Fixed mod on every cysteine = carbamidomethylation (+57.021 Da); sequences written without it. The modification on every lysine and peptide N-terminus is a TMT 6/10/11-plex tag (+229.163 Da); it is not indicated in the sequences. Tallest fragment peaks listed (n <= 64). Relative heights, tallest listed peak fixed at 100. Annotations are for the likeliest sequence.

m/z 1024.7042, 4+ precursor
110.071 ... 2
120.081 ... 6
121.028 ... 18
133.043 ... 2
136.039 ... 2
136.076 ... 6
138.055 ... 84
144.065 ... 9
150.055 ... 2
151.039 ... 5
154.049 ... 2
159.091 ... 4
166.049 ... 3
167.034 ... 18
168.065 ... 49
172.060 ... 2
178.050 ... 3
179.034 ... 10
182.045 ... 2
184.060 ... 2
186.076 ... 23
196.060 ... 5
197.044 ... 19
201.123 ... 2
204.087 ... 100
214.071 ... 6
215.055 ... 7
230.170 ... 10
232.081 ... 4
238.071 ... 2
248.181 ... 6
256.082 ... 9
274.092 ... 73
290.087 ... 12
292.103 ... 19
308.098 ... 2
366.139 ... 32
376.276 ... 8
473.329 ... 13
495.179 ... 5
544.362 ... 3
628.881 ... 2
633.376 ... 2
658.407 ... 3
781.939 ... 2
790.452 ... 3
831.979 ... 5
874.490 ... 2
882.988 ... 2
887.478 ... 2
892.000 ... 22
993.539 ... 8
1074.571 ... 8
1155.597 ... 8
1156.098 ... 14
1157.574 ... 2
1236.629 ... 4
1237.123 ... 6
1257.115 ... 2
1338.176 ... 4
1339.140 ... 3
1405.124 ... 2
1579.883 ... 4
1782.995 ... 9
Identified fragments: y1 +K = 376.276, y3 +QE = 633.376, ox HexNAc fragment = 138.055, ox HexNAc fragment = 144.065, ox HexNAc-2H2O = 168.065, ox HexNAc-H2O = 186.076, ox HexNAc = 204.087, ox HexHexNAc = 366.139, Y0^2 = 790.452, Y1^2 = 892.000, Y2^2 = 993.539, Y3^2 = 1074.571, Y4^2 = 1155.597, Y5^2 = 1236.629, Y0 = 1579.883, Y1 = 1782.995, immonium F = 120.081, intact tag = 230.170, Y4^2+i = 1156.098, Y5^2+i = 1237.123
First choice: FNLTEIQEK carrying about 2515 Da of N-glycan of unsettled composition, taking the precursor as the M+1 isotope peak, strong, 90%
Measured neutral mass: 4094.788 Da

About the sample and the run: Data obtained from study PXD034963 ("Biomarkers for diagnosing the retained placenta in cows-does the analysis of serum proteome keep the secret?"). Species sampled: Bos taurus. Recorded for this sample: material: serum; time: 12-24 h after calving; mixed groups: retained placenta and physiologic puerperium samples plus pooled internal standard. Protein cleavage by trypsin. The instrument in this experiment was Q Exactive.